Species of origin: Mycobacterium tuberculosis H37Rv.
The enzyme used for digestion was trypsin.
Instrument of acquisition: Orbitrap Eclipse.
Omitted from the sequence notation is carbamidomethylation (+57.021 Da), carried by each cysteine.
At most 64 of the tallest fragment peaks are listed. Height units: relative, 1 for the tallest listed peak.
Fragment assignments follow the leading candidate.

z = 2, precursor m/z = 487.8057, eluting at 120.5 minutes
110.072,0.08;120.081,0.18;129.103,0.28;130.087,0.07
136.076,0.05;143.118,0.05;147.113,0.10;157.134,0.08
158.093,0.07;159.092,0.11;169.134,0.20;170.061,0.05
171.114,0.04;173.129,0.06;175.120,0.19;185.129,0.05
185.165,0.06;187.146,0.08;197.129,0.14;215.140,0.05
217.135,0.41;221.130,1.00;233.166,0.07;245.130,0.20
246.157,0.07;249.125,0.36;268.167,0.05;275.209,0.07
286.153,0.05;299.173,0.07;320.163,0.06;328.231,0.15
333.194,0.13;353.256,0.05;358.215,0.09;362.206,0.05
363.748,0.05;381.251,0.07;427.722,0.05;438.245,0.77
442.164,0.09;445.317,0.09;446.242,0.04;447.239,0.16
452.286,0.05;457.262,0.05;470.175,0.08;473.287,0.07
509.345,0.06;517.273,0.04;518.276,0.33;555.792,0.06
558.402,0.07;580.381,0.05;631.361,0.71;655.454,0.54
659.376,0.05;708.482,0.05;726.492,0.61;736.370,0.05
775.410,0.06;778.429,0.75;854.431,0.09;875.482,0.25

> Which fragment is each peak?
y1 +K 147.113, y2 +K 275.209, y4 +GL 445.317, y5 +L 558.402, y6 +P 655.454, y6^2 328.231, y7 +A 726.492, y7^2 363.748, b2 +TF 249.125, b3 +A 320.163, y1-H2O 129.103, y1-NH3 130.087, a2 221.130, internal-PLG 268.167, internal-PLGL 381.251, internal-PLGLK 509.345, Imm-F 120.081

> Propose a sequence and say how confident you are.
* TFAPLGLKK	confident
Likely also present: VPFLANWK, charge 2, m/z 487.78; its peaks: b2 197.129, y2 333.194, y3 447.239, y4 518.276, y5 631.361, y6 778.429, y7 875.482